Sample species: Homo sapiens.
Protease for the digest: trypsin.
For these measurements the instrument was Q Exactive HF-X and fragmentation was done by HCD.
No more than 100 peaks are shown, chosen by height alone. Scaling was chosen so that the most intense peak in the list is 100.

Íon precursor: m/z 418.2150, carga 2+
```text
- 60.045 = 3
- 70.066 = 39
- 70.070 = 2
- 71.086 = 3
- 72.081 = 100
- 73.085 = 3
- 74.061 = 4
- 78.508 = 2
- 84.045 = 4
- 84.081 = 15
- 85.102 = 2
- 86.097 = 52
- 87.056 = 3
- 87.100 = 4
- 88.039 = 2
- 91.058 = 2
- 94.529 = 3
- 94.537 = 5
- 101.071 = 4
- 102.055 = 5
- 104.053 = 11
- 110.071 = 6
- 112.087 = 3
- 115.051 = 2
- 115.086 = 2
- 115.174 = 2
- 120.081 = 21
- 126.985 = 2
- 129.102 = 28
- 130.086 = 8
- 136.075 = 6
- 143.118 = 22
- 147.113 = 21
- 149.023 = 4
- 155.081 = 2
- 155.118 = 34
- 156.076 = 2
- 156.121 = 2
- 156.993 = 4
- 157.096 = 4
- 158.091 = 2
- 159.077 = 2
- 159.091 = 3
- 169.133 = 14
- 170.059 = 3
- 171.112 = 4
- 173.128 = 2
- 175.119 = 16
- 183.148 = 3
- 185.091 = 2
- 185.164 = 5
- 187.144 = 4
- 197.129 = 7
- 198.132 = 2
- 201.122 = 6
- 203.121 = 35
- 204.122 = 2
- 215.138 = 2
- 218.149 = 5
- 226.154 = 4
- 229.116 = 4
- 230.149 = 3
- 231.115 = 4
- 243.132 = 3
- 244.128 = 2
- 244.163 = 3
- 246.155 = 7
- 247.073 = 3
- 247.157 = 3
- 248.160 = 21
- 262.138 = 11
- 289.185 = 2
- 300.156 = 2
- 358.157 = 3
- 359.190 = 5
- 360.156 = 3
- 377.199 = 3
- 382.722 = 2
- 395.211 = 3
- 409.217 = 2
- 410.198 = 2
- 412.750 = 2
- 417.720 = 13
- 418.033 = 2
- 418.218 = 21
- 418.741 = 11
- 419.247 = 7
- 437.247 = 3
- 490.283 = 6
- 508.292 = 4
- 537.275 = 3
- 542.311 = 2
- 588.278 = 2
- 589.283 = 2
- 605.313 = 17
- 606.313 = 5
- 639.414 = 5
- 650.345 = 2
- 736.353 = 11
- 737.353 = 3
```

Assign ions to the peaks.
147.11 y1 +K; 248.16 y2 +T; 377.20 y3 +E; 490.28 y4 +L; 605.31 y5 +D; 736.35 y6 +M; 231.12 b2 +VM; 588.28 b5 +DLE; 129.10 y1-H2O; 130.09 y1-NH3; 230.15 y2-H2O; 359.19 y3-H2O; 203.12 a2; 201.12 internal DL-CO; 215.14 internal LE-CO; 229.12 internal DL; 243.13 internal LE; 247.07 internal MD; 358.16 internal DLE; 360.16 internal MDL; 72.08 imm V; 74.06 imm T; 84.05 imm E-H2O; 84.08 imm K-NH3; 86.10 imm L/I; 88.04 imm D; 102.06 imm E; 104.05 imm M; 73.09 imm V 13C; 87.10 imm L/I 13C; 204.12 a2 13C; 606.31 y5 13C; 737.35 y6 13C

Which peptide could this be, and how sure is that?
* VMDLETK (high)